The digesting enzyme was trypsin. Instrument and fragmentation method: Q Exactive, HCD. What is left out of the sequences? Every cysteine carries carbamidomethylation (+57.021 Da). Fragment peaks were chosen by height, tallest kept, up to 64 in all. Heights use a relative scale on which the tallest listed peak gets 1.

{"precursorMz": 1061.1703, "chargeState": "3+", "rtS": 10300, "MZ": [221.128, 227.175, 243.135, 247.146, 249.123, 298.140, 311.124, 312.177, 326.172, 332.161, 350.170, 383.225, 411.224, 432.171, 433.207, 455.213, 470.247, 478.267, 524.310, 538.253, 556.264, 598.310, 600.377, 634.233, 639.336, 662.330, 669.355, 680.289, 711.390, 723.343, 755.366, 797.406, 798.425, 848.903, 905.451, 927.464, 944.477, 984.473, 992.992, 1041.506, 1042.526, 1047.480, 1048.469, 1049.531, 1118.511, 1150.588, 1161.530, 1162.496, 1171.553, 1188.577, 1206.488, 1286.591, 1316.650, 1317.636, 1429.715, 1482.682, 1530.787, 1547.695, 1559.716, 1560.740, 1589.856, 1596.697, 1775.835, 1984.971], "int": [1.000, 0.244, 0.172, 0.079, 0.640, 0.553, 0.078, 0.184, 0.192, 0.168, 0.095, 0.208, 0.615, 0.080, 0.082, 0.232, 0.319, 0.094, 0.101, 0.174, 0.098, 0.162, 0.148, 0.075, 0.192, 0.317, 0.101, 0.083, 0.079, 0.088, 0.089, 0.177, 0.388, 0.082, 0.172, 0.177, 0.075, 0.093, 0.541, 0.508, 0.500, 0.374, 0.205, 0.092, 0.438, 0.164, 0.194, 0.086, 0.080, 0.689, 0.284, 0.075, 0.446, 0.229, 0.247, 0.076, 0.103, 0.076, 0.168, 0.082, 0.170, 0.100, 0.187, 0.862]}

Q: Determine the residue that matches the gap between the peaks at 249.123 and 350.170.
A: Observed 101.047, residue mass 101.048, matched to threonine (T).

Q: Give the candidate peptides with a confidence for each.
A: TFTTNDSDTTIPIDETLQFNESLQSAHR
Confidence: very strong

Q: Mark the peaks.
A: 221.128 a2; 1984.971 y17; 1188.577 y10; 249.123 b2; 992.992 y17++; 1041.506 y9; 798.425 y7; 470.247 y4; 1429.715 y12; 455.213 int(PIDE); 326.172 int(PID); 312.177 y2; 927.464 y8; 332.161 b3-H2O; 1150.588 y20++; 598.310 y5; 556.264 int(PIDET); 350.170 b3; 984.473 y17-NH3++; 1049.531 y18++; 680.289 b6; 433.207 b4-H2O; 1171.553 y10-NH3; 432.171 int(TTND); 711.390 y6

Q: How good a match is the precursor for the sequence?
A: We calculate m/z 1061.1689, so the error is +1.4 ppm.

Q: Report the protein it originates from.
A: Golgi SNAP receptor complex member 2 (GOSR2, H0YUV3), residues 266 to 293.